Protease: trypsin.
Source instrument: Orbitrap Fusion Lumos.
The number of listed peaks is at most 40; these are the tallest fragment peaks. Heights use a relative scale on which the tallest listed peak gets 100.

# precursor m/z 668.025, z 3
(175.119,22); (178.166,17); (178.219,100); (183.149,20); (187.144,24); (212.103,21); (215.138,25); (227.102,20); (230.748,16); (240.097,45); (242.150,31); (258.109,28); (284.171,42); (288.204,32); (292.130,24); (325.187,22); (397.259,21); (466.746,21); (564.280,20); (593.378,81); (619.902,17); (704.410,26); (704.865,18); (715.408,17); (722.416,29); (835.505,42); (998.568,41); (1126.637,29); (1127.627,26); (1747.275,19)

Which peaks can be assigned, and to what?
284.171,y2
397.259,y3
593.378,y5
722.416,y6
835.505,y7
998.568,y8
1126.637,y10
258.109,b2
704.410,y6-H2O
240.097,b2-H2O
187.144,int TI-CO
215.138,int TI
227.102,int EP
242.150,int QL
292.130,int YGA

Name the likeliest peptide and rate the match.
EQLQTIYGAYLEPVLHK (99%)

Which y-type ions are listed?
y2, y3, y5, y6, y7, y8 and y10.

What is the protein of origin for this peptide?
Cytoplasmic dynein 2 heavy chain 1 (DYNC2H1, Q8NCM8), residues 2436 to 2452.

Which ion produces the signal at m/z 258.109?
m/z 258.109 is due to b2, that is, the first 2 residues (EQ), charge 1+.

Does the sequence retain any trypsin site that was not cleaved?
No site was missed.